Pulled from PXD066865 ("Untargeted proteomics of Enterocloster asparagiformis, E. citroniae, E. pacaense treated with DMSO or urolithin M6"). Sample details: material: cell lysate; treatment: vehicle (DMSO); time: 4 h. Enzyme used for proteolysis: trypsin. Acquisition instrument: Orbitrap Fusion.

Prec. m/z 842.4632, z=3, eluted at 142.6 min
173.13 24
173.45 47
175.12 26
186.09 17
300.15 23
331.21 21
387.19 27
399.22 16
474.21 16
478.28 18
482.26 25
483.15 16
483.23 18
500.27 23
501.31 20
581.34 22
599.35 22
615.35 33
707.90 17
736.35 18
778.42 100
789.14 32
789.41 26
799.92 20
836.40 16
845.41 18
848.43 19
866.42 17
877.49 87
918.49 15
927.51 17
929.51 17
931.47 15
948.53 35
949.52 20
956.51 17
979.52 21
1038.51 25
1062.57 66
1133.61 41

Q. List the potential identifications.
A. SIGEIVINTPSPAIANAVYNAVGVR (99%)

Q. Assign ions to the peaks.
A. y1 175.12 | y3 331.21 | y5 501.31 | y6 615.35 | y7 778.42 | y8 877.49 | y9 948.53 | y10 1062.57 | y11 1133.61 | y14^2+ 707.90 | y16^2+ 799.92 | b4 387.19 | b5 500.27 | b6 599.35 | b9 927.51 | b5-18 482.26 | b6-18 581.34 | a2 173.13 | int(AN) 186.09 | int(IGE) 300.15 | int(GEIV) 399.22

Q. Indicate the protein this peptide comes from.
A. Molybdopterin-dependent oxidoreductase (GPL26_16710, A0A3E2VB27, Enterocloster citroniae), residues 729 to 753 (not unique: other genes encoding it, 2).

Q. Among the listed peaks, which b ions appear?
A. b4, b5, b6 and b9.

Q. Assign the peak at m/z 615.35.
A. m/z 615.35 is labelled y6, which refers to the last 6 residues (NAVGVR), charge 1+.

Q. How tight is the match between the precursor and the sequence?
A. Theoretical m/z = 842.4623, thus error = +1.1 ppm.